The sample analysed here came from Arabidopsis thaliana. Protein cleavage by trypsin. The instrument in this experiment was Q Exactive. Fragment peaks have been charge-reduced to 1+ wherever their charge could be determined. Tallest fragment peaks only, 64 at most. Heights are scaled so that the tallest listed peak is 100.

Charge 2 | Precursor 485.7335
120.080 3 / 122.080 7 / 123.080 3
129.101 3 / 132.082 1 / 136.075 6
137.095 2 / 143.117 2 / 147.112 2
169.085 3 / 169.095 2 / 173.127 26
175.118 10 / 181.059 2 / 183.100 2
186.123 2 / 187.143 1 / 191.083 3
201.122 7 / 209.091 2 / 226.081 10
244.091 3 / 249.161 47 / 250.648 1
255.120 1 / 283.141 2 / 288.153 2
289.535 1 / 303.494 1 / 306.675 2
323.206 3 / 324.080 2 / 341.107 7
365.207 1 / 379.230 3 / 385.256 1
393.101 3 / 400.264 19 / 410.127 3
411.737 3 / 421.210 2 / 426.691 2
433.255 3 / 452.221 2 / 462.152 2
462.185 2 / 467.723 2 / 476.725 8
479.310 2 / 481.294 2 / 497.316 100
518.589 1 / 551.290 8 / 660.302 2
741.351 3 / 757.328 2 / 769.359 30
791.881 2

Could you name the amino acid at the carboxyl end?
It is arginine (R).

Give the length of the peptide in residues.
It has 8 residues.

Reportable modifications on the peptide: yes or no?
No, nothing to report.

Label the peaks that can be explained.
175.12,y1
400.26,y3
497.32,y4
249.16,y4(2+)
306.68,y5(2+)
421.21,y7(2+)
244.09,b2
226.08,b2-18
341.11,b3-18
476.73,precursor-18(2+)
323.21,internal PPK

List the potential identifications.
ENDDPPKR
Estimated confidence: very high, 99%